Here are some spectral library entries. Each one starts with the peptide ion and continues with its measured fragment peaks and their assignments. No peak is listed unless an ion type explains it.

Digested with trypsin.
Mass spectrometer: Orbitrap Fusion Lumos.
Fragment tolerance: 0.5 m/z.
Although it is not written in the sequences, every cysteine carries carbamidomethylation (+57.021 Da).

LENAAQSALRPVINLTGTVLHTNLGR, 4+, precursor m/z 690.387
158.1=20 <y1-NH3>
175.3=18 <y1>
215.2=100 <a2>
243.3=68 <b2>
349.4=30 <y6++>
357.3=32 <b3>
405.9=22 <y7++>
428.3=17 <b4>
471.3=16 <a5>
534.5=19 <y10++>
560.4=42 <y5>
561.4=18 <y5 iso1>
697.4=52 <y6>
711.6=49 <y20+++>
778.0=79 <y22+++>
801.8=37 <y23+++>
804.6=25 <y15++>
810.4=44 <y7>
839.8=85 <y24+++>
875.0=24 <b17++>
909.5=18 <y8>
1066.8=24 <y20++>
1067.6=33 <y10>
1130.9=24 <y21++>
1168.6=17 <y11>
Reliability: 99%

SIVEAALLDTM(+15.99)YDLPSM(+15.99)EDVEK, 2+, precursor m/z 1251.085
129.0=11 <y1-H2O>
147.2=10 <y1>
173.1=20 <a2>
201.1=39 <b2>
258.2=16 <y2-H2O>
272.2=11 <a3>
276.2=16 <y2>
300.2=41 <b3>
411.3=16 <b4-H2O>
429.3=17 <b4>
472.3=20 <a5>
482.3=44 <b5-H2O>
490.3=22 <y4>
500.3=28 <b5>
543.4=12 <a6>
553.3=67 <b6-H2O>
571.3=52 <b6>
572.2=11 <b6 iso1>
619.4=15 <y5>
666.4=19 <b7-H2O>
684.4=27 <b7>
853.4=11 <y7>
932.4=10 <y8-H2O>
950.4=100 <y8>
951.4=25 <y8 iso1>
1063.4=32 <y9>
1178.4=12 <y10>
Reliability: 99%

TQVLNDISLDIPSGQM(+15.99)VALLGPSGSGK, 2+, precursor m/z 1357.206
230.2=36 <b2>
329.3=62 <b3>
348.2=13 <y4>
435.2=13 <y5>
442.2=32 <b4>
532.3=44 <y6>
533.3=15 <y6 iso1>
589.3=100 <y7>
590.3=43 <y7 iso1>
654.4=14 <b6-NH3>
671.3=28 <b6>
672.3=13 <b6 iso1>
702.2=29 <y8>
751.5=15 <y16++>
766.4=15 <b7-H2O>
815.4=20 <y9>
Reliability: 99%